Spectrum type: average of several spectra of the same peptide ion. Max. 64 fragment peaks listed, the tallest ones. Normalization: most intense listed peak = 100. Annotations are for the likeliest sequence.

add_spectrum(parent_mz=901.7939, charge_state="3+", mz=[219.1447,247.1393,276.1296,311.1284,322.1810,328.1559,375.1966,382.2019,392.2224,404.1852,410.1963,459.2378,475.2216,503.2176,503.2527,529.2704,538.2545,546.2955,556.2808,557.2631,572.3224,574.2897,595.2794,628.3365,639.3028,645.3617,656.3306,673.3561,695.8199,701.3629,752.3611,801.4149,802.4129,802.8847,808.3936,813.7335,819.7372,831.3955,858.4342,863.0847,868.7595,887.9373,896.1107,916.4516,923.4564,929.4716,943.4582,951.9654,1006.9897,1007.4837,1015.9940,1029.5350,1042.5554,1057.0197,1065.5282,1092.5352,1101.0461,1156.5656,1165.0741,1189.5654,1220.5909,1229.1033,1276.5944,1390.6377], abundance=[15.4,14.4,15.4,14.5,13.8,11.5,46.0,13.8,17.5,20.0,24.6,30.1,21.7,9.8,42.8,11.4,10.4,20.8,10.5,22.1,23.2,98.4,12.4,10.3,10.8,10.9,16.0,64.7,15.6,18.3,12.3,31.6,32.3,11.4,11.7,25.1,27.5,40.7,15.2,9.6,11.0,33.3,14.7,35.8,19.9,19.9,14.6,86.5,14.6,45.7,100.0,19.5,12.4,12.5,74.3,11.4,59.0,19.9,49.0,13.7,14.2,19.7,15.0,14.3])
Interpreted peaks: 322.18 y2; 459.24 y3; 572.32 y4; 701.36 y5; 802.41 y6; 916.45 y7; 1029.54 y8; 1189.57 y9; 595.28 y9²⁺; 1276.59 y10; 1390.64 y11; 695.82 y11²⁺; 752.36 y12²⁺; 802.88 y13²⁺; 831.40 y14²⁺; 887.94 y15²⁺; 923.46 y16²⁺; 951.97 y17²⁺; 1015.99 y18²⁺; 1065.53 y19²⁺; 1101.05 y20²⁺; 1165.07 y21²⁺; 1229.10 y22²⁺; 819.74 y22³⁺; 868.76 y23³⁺; 247.14 b2; 375.20 b3; 503.25 b4; 574.29 b5; 673.36 b6; 801.41 b7; 858.43 b8; 929.47 b9; 1042.56 b10; 943.46 y17-NH3²⁺; 1006.99 y18-H2O²⁺; 1007.48 y18-NH3²⁺; 1057.02 y19-NH3²⁺; 1092.54 y20-NH3²⁺; 1156.57 y21-NH3²⁺; 1220.59 y22-NH3²⁺; 556.28 b5-H2O; 557.26 b5-NH3; 656.33 b6-NH3; 219.14 a2; 546.30 a5; 645.36 a6; 896.11 precursor-NH3³⁺; 276.13 FQ internal; 328.16 QQA internal; 404.19 FQQ internal; 475.22 FQQA internal
Putative peptide: VFQQAVQGALGTLNSC[+57.0215]LNTELHFR
ID confidence: 99%
Could also be: none
PTMs: carbamidomethylation on C16; Molecular formula: C118H187N35O36S; Calculated mass: 2702.3599 Da

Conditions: The specimen is from Zea mays. Fragmentation | CID.